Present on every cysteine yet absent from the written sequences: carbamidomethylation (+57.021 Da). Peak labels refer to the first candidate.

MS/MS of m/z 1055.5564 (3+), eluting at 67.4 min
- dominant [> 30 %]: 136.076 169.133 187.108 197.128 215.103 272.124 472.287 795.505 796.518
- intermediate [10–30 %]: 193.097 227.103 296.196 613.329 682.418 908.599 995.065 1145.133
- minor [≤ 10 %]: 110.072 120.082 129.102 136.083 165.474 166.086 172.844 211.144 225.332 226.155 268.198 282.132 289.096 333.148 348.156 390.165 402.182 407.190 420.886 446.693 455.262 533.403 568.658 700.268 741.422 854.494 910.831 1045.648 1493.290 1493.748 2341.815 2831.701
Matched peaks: 472.287 [y4], 795.505 [y7 +PLI], 908.599 [y8 +I], 1045.648 [y9 +H], 215.103 [b2 +DV], 272.124 [b3 +G], 455.262 [y4-NH3], 187.108 [a2], 169.133 [int(PV-CO)], 197.128 [int(PV)], 211.144 [int(IP)], 296.196 [int(PVV)], 110.072 [immonium H], 136.076 [immonium Y]
Matches:
#1 DVGYPVVM(ox)GSGVAAASTYLQHHIPLIPSRI, probability 0.60
#2 another sequence or form, probability 0.40
Neutral mass: 3163.647 Da

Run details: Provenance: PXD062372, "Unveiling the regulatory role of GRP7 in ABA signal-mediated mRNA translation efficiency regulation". Sample species: Arabidopsis thaliana. Anti-FLAG immunoprecipitation from three-day-old seedlings; elution in SDS buffer, Coomassie gel, in-gel DTT reduction, iodoacetamide alkylation, trypsin digestion, acetonitrile peptide extraction; nanoLC-MS/MS on Q Exactive. Sample conditions: material: seedlings, 3 days old; strain: Col-0; genotype: pACTIN2::FLAG-eL18y transgenic; extract: anti-FLAG immunoprecipitate; method: in-gel digest, nanoLC-MS/MS Q Exactive. The sample was digested using trypsin. Method used for fragmentation: HCD.